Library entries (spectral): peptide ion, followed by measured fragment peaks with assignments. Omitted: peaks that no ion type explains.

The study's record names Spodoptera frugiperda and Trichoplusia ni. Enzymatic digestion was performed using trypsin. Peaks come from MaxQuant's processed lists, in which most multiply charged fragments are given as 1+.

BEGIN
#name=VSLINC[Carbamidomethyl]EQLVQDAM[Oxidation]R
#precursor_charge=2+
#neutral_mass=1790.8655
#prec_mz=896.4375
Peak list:
282.181 100 "b3-H2O"; 1315.606 71 "y11-CH4SO"; 636.276 32 "y5"; 1201.564 31 "y10-CH4SO"
671.347 30 "y6-CH4SO"; 329.193 30 "y3-CH4SO"; 735.344 29 "y6"; 572.279 29 "y5-CH4SO"
1041.532 27 "y9-CH4SO"; 784.431 25 "y7-CH4SO"; 300.192 25 "b3"; 912.489 25 "y8-CH4SO"
393.191 22 "y3"; 1379.605 21 "y11"; 175.119 21 "y1"; 976.491 20 "y8"
848.429 20 "y7"; 187.108 20 "b2"; 508.218 19 "y4"; 275.081 15 "int NC[Carbamidomethyl]"
199.181 15 "int LI-CO"; 201.123 15 "int SL"; 1105.530 14 "y9"; 444.220 13 "y4-CH4SO"
173.129 13 "int SL-CO"; 1265.560 13 "y10"; 1428.690 13 "y12-CH4SO"; 228.134 12 "int IN"
169.097 9 "b2-H2O"; 418.139 8 "int C[Carbamidomethyl]EQ"; 532.179 7 "int NC[Carbamidomethyl]EQ"; 959.468 7 "y8-NH3"
404.123 7 "int NC[Carbamidomethyl]E"; 1362.584 7 "y11-NH3"; 227.176 6 "int LI"; 619.252 6 "y5-NH3"
527.321 5 "b5"; 290.080 5 "int C[Carbamidomethyl]E"; 314.207 5 "int SLI"; 159.113 5 "a2"
341.219 4 "int LIN"; 322.153 4 "y2"; 510.293 4 "b5-NH3"; 133.043 4 "imm. C(cam)"
END
How sure: 99%